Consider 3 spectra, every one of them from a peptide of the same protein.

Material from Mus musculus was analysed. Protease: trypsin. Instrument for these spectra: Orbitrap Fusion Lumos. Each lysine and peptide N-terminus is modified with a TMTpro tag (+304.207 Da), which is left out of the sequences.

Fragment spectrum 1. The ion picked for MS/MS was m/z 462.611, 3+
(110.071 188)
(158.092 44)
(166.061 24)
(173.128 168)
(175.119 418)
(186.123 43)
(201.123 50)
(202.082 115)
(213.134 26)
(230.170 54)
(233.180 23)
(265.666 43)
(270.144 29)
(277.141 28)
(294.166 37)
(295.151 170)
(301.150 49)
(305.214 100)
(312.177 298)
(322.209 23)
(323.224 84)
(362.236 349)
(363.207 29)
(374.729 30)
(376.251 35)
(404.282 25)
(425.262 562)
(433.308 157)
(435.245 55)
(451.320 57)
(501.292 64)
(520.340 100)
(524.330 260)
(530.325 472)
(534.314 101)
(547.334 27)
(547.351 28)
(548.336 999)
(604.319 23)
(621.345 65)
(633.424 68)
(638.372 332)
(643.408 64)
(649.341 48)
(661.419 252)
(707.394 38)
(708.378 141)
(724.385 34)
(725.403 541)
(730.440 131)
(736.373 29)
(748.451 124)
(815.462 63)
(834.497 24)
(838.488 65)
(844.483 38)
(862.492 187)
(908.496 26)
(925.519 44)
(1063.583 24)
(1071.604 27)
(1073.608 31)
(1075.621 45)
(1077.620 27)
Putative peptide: GVSLSNVIHR, probability 0.99
Annotation:
- b3, 548.336
- y3, 425.262
- y6, 725.403
- b3-H2O, 530.325
- y1, 175.119
- b1, 362.236
- y5, 638.372
- y2, 312.177
- y4, 524.330
- b4, 661.419
- Imm-H, 110.071
- b6, 862.492
- y2-NH3, 295.151
- int SL-CO, 173.128
- a2, 433.308
- y6-NH3, 708.378
- b5-H2O, 730.440
- b5, 748.451
- int SN, 202.082
- a3, 520.340
- tag ion, 305.214
- a4, 633.424
- y7, 838.488
- y5-NH3, 621.345
- b4-H2O, 643.408
- int SL, 201.123
- int SNV, 301.150
- y8, 925.519
- y1-NH3, 158.092
- y6-H2O, 707.394
- b6-H2O, 844.483
- y2-H2O, 294.166
- y6²⁺, 363.207
- y3²⁺, 213.134
- y8-NH3, 908.496
- a6, 834.497

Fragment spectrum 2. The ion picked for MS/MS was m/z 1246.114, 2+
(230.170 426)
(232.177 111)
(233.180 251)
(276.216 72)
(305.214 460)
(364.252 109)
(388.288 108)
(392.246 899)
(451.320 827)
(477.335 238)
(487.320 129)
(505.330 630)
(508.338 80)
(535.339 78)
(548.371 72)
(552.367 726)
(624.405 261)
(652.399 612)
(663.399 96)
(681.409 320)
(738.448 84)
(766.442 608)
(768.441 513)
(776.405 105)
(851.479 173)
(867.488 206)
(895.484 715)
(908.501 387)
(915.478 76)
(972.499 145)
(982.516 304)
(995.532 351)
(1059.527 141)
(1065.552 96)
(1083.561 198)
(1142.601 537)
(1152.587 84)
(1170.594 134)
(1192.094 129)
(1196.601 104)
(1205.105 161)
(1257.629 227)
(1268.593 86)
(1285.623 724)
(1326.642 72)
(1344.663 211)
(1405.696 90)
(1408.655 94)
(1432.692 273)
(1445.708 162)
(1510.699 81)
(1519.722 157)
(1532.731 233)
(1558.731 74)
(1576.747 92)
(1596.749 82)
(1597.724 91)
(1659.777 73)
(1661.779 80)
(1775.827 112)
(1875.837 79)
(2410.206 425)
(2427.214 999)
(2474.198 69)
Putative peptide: SLFNESTSDFSGM(+15.99)SETK, probability 0.99
Annotation:
- b1, 392.246
- y1, 451.320
- y2, 552.367
- b9, 1285.623
- b5, 895.484
- b2, 505.330
- b3, 652.399
- b4, 766.442
- a8, 1142.601
- y4, 768.441
- tag ion, 305.214
- y6-CH4SO, 908.501
- y7-CH4SO, 995.532
- y3, 681.409
- b6, 982.516
- b10, 1432.692
- a3, 624.405
- a2, 477.335
- y12-CH4SO, 1532.731
- a9, 1257.629
- y10-CH4SO, 1344.663
- a5, 867.488
- b7, 1083.561
- y5-CH4SO, 851.479
- y11-CH4SO, 1445.708
- b11, 1519.722
- y6, 972.499
- y7, 1059.527
- b8, 1170.594
- b2-H2O, 487.320
- y14-CH4SO, 1775.827
- a1, 364.252
- y3-H2O, 663.399
- b7-H2O, 1065.552
- y10, 1408.655
- b12, 1576.747
- b9-NH3, 1268.593
- a4, 738.448
- b8-H2O, 1152.587
- y12, 1596.749
- y13-CH4SO, 1661.779
- y2-NH3, 535.339
- y5, 915.478
- b12-H2O, 1558.731
- b13-CH4SO, 1659.777

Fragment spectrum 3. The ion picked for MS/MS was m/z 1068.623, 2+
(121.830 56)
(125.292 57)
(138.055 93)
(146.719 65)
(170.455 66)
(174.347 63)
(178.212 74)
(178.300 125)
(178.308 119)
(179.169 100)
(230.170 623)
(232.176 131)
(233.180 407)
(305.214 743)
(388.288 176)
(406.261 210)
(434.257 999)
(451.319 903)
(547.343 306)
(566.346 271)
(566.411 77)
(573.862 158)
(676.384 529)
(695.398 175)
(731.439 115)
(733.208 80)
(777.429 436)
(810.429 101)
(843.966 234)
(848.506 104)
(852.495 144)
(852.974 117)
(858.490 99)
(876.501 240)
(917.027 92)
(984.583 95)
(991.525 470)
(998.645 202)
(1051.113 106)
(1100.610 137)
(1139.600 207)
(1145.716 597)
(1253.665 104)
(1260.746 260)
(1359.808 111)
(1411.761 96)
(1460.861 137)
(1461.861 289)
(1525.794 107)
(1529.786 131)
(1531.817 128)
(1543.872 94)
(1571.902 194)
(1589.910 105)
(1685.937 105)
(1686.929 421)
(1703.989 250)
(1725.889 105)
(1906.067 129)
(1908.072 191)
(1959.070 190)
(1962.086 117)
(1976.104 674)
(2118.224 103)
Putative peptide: ELETVDFKDK, probability 0.99
Annotation:
- b1, 434.257
- y1, 451.319
- tag ion, 305.214
- y4, 1145.716
- b3, 676.384
- b6, 991.525
- b4, 777.429
- b2, 547.343
- y2, 566.346
- y5, 1260.746
- b5, 876.501
- a1, 406.261
- y3, 998.645
- y8-H2O, 1571.902
- y7, 1460.861
- y6, 1359.808
- y8, 1589.910
- b9, 1685.937
- a5, 848.506
- int DFKD, 810.429
- b5-H2O, 858.490

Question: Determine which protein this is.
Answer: Serpin B5 (Serpinb5, P70124).

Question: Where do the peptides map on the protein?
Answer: ELETVDFKDK (115-124), SLFNESTSDFSGMSETK (295-311), GVSLSNVIHR (312-321).

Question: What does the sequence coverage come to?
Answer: A total of 37 of 375 residues (10%).